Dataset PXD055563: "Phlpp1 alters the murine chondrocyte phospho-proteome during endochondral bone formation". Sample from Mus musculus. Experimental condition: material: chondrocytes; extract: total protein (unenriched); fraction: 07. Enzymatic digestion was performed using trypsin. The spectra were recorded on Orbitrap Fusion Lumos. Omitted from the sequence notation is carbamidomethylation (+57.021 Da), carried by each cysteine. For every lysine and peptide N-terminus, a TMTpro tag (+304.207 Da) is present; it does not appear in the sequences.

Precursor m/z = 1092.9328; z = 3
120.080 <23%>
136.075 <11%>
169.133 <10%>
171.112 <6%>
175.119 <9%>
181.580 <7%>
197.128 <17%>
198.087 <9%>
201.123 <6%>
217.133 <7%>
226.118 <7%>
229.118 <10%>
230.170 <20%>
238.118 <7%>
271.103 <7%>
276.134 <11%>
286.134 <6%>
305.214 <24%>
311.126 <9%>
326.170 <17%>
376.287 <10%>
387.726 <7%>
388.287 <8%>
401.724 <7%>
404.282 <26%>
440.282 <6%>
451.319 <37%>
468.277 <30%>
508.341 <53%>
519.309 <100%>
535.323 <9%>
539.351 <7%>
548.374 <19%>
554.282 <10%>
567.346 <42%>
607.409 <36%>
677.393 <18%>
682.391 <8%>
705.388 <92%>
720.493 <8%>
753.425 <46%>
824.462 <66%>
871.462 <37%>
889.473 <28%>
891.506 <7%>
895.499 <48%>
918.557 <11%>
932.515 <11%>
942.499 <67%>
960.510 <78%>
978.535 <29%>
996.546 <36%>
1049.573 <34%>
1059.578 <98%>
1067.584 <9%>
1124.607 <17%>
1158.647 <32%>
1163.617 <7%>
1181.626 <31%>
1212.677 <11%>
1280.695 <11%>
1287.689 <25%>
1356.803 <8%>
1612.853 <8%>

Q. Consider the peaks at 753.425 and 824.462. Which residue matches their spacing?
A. They sit 71.037 apart, and that matches alanine (A) (residue mass 71.037).

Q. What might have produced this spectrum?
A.
1. YVWAATAGGVFQSITPVEIDM[Oxidation]IVGK, confident

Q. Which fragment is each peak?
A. 120.080: imm. F, 136.075: imm. Y, 305.214: whole tag, 326.170: internal-PVE, 440.282: a1, 451.319: y1, 468.277: b1, 508.341: y2, 539.351: a2, 554.282: internal-PVEID, 567.346: b2, 607.409: y3, 720.493: y4, 753.425: b3, 824.462: b4, 895.499: b5, 918.557: y6-CH4SO, 978.535: b6-H2O, 996.546: b6, 1049.573: b7-H2O, 1067.584: b7, 1124.607: b8, 1163.617: b9-H2O, 1181.626: b9, 1280.695: b10, 1356.803: y10-CH4SO

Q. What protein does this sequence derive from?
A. Profilin-2 (Pfn2, Q9JJV2), residues 30 to 54.

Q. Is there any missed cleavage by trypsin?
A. None.

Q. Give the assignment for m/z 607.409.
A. That peak, m/z 607.409, is y3: the last 3 residues (VGK), charge 1+.

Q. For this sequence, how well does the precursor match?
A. Referenced to the computed m/z of 1092.9326, the error is +0.1 ppm.